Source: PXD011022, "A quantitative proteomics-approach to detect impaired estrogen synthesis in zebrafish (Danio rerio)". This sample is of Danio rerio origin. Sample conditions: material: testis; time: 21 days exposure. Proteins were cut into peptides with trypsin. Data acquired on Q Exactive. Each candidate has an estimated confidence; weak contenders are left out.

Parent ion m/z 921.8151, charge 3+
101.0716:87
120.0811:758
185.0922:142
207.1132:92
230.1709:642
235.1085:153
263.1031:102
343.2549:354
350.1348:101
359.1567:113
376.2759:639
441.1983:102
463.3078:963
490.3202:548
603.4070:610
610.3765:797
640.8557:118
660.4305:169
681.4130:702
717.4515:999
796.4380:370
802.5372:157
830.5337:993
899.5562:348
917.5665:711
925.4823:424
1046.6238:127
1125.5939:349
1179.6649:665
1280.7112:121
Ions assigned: 376.2759 is y1; 463.3078 is y2; 610.3765 is y3; 681.4130 is y4; 796.4380 is y5; 925.4823 is y6; 1125.5939 is y8; 343.2549 is b1; 490.3202 is b2; 603.4070 is b3; 660.4305 is b4; 717.4515 is b5; 830.5337 is b6; 917.5665 is b7; 1179.6649 is b9; 1280.7112 is b10; 899.5562 is b7-H2O; 1046.6238 is b8-H2O; 802.5372 is a6; 207.1132 is int. SF-CO; 235.1085 is int. SF; 263.1031 is int. FD; 350.1348 is int. SFD; 359.1567 is int. TEQ; 101.0716 is Imm-Q; 120.0811 is Imm-F; 230.1709 is intact tag
Sequence: [TMT6plex]-LFIGGLSFDTTEQSLEDAFSK[TMT6plex]
Assignment confidence: almost certain
Calculated monoisotopic mass: 2762.4420 Da
Precursor error: -6.7 ppm
Explained intensity: 97%
Bonds covered: 16 of 20
Protein: Cold-inducible RNA-binding protein A (cirbpa, Q566W6)
Protein positions: 7-27
Stretches of unproven order: F8-D9, T11-Q13, S14-L15